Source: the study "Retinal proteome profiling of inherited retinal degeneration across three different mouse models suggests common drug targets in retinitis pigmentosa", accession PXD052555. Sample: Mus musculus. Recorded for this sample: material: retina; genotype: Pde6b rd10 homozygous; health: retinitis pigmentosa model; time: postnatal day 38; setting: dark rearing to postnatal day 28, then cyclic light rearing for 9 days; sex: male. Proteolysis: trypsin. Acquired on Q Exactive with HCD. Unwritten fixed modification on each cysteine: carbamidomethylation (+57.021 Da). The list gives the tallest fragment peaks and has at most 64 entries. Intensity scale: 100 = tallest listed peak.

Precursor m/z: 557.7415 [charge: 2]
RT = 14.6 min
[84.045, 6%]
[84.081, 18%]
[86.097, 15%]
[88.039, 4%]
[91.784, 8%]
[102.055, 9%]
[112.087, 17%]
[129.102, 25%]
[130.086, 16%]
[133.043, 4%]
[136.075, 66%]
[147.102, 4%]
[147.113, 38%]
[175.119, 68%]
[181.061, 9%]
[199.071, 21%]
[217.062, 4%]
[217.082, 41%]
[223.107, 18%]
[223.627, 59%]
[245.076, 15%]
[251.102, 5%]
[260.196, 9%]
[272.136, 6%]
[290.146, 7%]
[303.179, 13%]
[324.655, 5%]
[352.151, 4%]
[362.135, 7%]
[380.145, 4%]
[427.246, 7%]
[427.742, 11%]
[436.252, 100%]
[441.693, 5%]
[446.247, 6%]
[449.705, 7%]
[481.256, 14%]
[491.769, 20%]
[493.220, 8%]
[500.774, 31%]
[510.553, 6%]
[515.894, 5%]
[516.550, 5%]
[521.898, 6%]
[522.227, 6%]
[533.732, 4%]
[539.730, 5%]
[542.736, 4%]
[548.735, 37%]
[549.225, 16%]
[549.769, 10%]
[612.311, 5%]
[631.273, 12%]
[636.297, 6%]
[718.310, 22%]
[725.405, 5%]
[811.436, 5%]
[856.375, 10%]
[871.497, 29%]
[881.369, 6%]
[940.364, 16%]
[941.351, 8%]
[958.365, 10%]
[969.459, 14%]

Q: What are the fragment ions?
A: 175.119 y1 | 290.146 y2 | 446.247 y3 | 324.655 y5(2+) | 449.705 y7(2+) | 493.220 y8(2+) | 217.082 b2 | 380.145 b3 | 940.364 b8 | 272.136 y2-H2O | 631.273 y5-NH3 | 718.310 y6-NH3 | 881.369 y7-NH3 | 199.071 b2-H2O | 362.135 b3-H2O | 102.055 a1 | 352.151 a3 | 548.735 prec-H2O(2+) | 549.225 prec-NH3(2+) | 88.039 imm(D) | 112.087 imm(R-NH3) | 136.075 imm(Y)

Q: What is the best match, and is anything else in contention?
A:
- [Acetyl]-SSYSSDRDR (confidence 0.99)

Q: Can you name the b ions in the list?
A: b2, b3 and b8.

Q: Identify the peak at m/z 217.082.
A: You are looking at b2 at m/z 217.082, which corresponds to the first 2 residues (SS), charge 1+.

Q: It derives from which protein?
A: Probable ATP-dependent RNA helicase DDX5 (Ddx5, Q61656), residues 2 to 10 (other genes whose proteins hold it: 1).

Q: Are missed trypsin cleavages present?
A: The enzyme failed to cut after R7, giving a count of 1.